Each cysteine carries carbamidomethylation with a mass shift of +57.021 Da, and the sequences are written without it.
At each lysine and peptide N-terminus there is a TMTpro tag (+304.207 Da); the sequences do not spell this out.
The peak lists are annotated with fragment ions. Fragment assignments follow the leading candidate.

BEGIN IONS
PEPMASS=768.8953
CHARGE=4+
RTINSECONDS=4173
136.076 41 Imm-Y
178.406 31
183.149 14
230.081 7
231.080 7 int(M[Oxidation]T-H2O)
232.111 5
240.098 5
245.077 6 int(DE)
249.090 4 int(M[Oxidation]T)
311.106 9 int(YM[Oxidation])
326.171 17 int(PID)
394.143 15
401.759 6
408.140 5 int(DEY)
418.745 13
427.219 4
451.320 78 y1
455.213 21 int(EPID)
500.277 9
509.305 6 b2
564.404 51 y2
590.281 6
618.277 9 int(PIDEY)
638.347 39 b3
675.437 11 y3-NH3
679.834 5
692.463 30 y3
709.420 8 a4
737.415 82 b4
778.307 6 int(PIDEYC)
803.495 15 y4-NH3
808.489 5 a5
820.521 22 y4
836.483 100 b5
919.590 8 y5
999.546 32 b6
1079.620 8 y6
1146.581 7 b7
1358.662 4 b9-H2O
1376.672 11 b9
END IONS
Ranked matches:
- GFEVVYM[Oxidation]TEPIDEYCVQQLK [secure]
Monoisotopic mass: 3071.5481 Da
Share of listed intensity explained: 84%
Backbone bonds with an ion: 13 of 19
Observed mass: 3071.552 Da
Residues whose order the peaks leave open: G1-F2, T8-E9, P10-Y14

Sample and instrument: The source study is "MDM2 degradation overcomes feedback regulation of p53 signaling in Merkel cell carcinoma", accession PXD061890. Species: Homo sapiens. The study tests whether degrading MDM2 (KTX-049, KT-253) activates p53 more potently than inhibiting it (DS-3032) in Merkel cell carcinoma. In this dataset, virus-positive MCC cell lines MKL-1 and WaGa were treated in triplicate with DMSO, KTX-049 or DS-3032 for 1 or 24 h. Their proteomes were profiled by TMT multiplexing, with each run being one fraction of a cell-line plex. Proteins were digested with trypsin. The measurements used Orbitrap Fusion Lumos as the mass spectrometer and HCD for fragmentation.